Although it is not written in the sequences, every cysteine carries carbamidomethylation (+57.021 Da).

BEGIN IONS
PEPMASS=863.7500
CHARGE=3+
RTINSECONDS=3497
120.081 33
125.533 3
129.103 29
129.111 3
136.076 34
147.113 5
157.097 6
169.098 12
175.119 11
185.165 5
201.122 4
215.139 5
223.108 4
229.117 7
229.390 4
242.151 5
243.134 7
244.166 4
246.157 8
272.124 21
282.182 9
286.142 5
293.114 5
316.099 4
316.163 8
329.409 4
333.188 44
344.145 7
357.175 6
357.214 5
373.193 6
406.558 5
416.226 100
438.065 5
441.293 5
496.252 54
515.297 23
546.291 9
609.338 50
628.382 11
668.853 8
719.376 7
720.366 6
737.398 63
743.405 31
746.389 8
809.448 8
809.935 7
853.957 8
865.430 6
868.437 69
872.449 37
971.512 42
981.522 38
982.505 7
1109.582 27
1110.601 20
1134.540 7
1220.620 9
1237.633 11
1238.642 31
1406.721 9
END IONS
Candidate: GVDLDQLLDMSYEQLMQLYSAR selected as M+1
Confidence: moderate
Not ruled out: GVDLDQ(deam)LLDMSYEQLMQLYSAR, very low
A deamidated peptide is hard to tell from a heavier isotope of the unmodified one.
Species: Homo sapiens; Measured neutral mass: 2588.228 Da (M+1 peak)
Peak annotations (top candidate): a2 (129.103), imm. Y (136.076), b2 (157.097), y1 (175.119), internal DL-CO (201.122), internal DL (229.117), internal QL (242.151), y2 (246.157), b3 (272.124), internal YE (293.114), y3-NH3 (316.163), y3 (333.188), internal DLD (344.145), internal LDQ (357.175), internal QLM (373.193), y4 (496.252), y9-H2O++ (546.291), y5 (609.338), y6-NH3 (720.366), y6 (737.398), y7 (868.437), y8 (981.522), y9 (1109.582), y10-H2O (1220.620)

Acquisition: Sample source (organism): Homo sapiens. Enzymatic digestion was performed using trypsin. Dissociation method: HCD.